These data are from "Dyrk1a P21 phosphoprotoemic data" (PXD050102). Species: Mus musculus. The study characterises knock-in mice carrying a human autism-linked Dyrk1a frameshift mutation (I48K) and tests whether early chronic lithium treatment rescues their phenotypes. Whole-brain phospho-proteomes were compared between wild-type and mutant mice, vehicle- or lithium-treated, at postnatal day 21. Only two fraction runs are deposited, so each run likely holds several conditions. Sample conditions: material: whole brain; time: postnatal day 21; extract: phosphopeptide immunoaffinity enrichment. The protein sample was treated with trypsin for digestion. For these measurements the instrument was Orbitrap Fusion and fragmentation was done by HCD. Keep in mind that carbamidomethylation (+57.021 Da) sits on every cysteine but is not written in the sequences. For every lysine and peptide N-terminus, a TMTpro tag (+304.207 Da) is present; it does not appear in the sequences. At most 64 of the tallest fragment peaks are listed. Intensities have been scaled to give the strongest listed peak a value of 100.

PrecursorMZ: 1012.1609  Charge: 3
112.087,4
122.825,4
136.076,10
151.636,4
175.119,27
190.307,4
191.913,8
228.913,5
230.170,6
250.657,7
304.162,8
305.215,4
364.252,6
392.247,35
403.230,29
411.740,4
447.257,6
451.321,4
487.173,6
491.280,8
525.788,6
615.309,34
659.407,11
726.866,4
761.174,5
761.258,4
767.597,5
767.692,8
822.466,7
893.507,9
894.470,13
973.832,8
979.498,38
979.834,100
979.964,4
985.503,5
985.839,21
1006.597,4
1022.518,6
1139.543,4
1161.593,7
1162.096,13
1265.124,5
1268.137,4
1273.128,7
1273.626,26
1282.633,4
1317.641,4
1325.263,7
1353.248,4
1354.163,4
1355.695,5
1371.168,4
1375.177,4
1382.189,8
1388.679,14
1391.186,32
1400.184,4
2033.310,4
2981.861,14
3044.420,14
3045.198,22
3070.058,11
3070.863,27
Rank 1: SPGLYAIGYEECIERPLS[Phospho]PDVER
Probability: 0.99
Modifications: phosphorylation on S18
Elemental formula: C124[13C]7H206N31[15N]2O45PS
Calculated monoisotopic mass: 3033.4479 Da
Error: +4.3 ppm
Share of listed intensity explained: 52%
Bonds covered: 9 of 22
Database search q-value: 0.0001
Protein: Myb/SANT-like DNA-binding domain-containing protein 2 (Msantd2, Q6NZR2)
Residues: 419-441
Species: Mus musculus
Neutral mass: 3033.461 Da
What each peak is: precursor-H3PO4+++ isotope = 979.834, precursor-H3PO4+++ = 979.498, b1+ = 392.247, y5+ = 615.309, y3+ = 403.230, y1+ = 175.119, b18-H3PO4++ isotope = 1162.096, y8-H3PO4+ = 894.470, b4+ = 659.407, imm Y = 136.076, b6+ = 893.507, y2+ = 304.162, y22-H3PO4++ = 1273.128, b18-H3PO4++ = 1161.593, b5+ = 822.466, a1+ = 364.252, y9-H3PO4++ = 525.788, y19-H3PO4++ = 1139.543, b7+ = 1006.597, imm R-NH3 = 112.087, y12-H3PO4++ = 726.866, tag ion = 305.215